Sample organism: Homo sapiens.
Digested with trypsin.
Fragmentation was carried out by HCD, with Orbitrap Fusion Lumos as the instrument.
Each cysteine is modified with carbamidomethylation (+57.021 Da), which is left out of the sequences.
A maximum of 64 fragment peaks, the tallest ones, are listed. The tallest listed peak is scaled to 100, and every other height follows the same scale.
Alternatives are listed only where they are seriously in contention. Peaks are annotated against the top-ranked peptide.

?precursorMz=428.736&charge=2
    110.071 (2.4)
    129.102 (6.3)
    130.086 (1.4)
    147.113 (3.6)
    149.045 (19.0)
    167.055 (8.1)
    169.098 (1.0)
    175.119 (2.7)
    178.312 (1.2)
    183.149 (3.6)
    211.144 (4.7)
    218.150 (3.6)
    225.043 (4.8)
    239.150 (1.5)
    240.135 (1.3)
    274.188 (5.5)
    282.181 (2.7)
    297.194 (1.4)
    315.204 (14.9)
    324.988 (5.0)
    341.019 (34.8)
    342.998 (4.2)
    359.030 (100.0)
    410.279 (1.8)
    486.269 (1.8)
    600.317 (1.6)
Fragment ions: y1 +R (175.12), y2 +V (274.19), y4 +PD (486.27), y5 +N (600.32), b2-H2O (239.15), b2-NH3 (240.14)
First choice: QKNPDVR
Chance of being right: 0.90
Modifications: none | Elemental formula: C35H61N13O12 | Intensity explained: 6% | Measured neutral mass: 855.457 Da